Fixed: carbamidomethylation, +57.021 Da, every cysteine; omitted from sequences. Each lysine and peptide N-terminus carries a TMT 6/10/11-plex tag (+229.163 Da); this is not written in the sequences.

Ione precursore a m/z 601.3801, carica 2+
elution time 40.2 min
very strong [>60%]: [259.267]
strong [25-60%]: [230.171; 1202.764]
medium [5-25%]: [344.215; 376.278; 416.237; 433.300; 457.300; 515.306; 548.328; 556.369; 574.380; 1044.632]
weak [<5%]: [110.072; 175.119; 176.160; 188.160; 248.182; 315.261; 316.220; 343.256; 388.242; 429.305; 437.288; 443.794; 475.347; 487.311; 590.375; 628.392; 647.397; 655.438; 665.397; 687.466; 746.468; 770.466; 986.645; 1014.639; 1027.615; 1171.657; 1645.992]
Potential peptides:
1. GEVLPTK, secure
Error: -2.3 ppm
Matched intensity: 25%
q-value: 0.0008
Protein match: Small ribosomal subunit protein uS3 (rpsC, P21465)
Residues: 204-210
Protein's organism: Bacillus subtilis
Precursor neutral mass: 1200.746 Da
Residues whose order the peaks leave open: G1-E2, P5-T6
Marked peaks: y1 at 376.278; y3 at 574.380; y4 at 687.466; b2 at 416.237; b3 at 515.306; b4 at 628.392; y3-H2O at 556.369; a2 at 388.242; a3 at 487.311; tag ion at 230.171

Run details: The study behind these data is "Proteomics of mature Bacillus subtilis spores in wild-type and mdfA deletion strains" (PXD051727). The sample derives from Bacillus subtilis PY79. Sample details: strain: PY79; material: mature spores; extract: high pH reversed-phase peptide fraction; fraction: 4. Proteolysis: trypsin. The data come from Orbitrap Fusion.